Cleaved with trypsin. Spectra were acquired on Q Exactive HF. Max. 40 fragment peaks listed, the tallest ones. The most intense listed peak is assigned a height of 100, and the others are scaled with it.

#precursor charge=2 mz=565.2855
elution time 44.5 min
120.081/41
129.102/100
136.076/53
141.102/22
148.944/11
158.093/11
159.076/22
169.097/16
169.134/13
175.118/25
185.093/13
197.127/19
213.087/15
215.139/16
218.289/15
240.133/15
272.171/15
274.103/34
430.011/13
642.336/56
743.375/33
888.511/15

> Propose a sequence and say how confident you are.
TGDITPSWPR, firm, 99%

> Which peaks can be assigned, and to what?
- y(5), 642.34
- b(3), 274.10
- y(1), 175.12
- b(2), 159.08
- y(2), 272.17
- y(1)-NH3, 158.09

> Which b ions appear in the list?
b2 and b3.